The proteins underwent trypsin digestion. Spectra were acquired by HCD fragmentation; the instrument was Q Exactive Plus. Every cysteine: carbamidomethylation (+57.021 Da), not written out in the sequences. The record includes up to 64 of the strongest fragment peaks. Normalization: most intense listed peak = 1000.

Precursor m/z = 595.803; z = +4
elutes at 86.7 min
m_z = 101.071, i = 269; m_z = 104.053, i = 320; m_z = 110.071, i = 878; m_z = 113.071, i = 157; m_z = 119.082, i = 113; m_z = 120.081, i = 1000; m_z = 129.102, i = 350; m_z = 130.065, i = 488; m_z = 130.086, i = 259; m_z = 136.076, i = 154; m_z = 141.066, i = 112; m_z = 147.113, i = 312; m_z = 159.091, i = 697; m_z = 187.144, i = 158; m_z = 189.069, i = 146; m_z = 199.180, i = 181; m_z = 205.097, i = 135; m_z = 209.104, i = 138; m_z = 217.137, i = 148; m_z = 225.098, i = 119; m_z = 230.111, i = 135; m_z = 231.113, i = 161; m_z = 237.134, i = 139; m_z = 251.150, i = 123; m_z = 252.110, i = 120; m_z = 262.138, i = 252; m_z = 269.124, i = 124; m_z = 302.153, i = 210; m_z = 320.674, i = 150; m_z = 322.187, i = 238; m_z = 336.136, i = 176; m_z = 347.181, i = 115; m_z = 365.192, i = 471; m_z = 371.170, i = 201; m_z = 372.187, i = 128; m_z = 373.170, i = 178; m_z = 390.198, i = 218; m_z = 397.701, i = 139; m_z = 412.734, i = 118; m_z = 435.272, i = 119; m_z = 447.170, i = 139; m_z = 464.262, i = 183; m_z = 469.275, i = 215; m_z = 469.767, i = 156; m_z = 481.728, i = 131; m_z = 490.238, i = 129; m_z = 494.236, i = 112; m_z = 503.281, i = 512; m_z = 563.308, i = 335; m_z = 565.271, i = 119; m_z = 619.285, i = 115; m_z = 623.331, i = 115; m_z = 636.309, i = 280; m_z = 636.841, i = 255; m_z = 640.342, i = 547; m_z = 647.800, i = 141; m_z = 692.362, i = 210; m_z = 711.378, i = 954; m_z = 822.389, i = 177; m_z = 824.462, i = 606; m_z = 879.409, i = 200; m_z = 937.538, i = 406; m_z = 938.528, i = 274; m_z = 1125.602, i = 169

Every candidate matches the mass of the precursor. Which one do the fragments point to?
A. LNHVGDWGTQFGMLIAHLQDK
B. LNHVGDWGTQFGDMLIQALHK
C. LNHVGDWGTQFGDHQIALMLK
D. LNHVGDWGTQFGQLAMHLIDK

Choice A, LNHVGDWGTQFGMLIAHLQDK. Matched b and y ions: 19 for A, 9 for B, 9 for C and 10 for D.

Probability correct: 0.99
Marked peaks: imm(F) = 120.081, y6+ = 711.378, imm(H) = 110.071, imm(W) = 159.091, y7+ = 824.462, y5+ = 640.342, y4+ = 503.281, b3+ = 365.192, y8+ = 937.538, y1-H2O+ = 129.102, y10++ = 563.308, imm(M) = 104.053, y1+ = 147.113, b6+ = 636.309, imm(Q) = 101.071, y1-NH3+ = 130.086, y11++ = 636.841, y2+ = 262.138, int IAH = 322.187, y3+ = 390.198, y8++ = 469.275, int GML = 302.153, y12-NH3++ = 692.362, b8+ = 879.409, b4+ = 464.262, y3-NH3+ = 373.170, b7+ = 822.389, int FGM = 336.136, y10+ = 1125.602, y5++ = 320.674, int GM = 189.069, b12-H2O++ = 647.800, int HV = 237.134, int AH = 209.104, int TQ = 230.111, int FG = 205.097, b9-H2O++ = 481.728, y3-H2O+ = 372.187, int HL = 251.150, int NH = 252.110, int LIAH = 435.272, y7++ = 412.734, b6-NH3+ = 619.285, b3-H2O+ = 347.181, int HLQD = 494.236